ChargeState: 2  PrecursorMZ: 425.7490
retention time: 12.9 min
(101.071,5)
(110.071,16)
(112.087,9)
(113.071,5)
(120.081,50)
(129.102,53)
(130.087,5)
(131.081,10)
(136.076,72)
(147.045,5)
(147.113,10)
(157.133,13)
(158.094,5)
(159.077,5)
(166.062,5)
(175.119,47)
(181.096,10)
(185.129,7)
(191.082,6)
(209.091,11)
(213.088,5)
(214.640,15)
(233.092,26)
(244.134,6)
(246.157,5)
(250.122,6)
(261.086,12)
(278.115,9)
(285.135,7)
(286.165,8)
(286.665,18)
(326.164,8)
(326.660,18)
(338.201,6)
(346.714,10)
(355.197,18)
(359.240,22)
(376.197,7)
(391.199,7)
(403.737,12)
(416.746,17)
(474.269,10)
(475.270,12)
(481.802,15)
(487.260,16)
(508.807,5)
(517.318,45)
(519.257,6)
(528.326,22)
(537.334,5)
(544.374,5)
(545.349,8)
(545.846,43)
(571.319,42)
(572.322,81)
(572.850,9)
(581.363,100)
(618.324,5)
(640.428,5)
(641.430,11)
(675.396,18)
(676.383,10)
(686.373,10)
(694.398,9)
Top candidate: GTFTIRR
P(correct): 0.95
Alternatives: none
Modifications: none; Matched intensity: 20%; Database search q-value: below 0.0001; From protein: Transcriptional regulator, NifA subfamily, Fis Family (Amuc_0366, B2UMZ9); Neutral mass: 849.483 Da; Order taken from the database: G1-T2, T4-R6
Annotation:
immonium R-NH3: 112.087
immonium F: 120.081
a(2): 131.081
y(1)-NH3: 158.094
b(2): 159.077
y(1): 175.119
y(5)-NH3 2+: 338.201
y(5) 2+: 346.714
precursor-H2O 2+: 416.746
y(4)-NH3: 528.326
y(4): 545.349
y(5)-NH3: 675.396
b(6): 676.383

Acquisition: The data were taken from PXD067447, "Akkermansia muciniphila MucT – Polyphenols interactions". Sample from Akkermansia muciniphila ATCC BAA-835. Conditions of this sample: strain: MucT (ATCC BAA-835); material: cells; medium: basal medium; treatment: vehicle control; time: 21 h. Proteolysis: trypsin. Data were collected with HCD fragmentation on Orbitrap Exploris 480.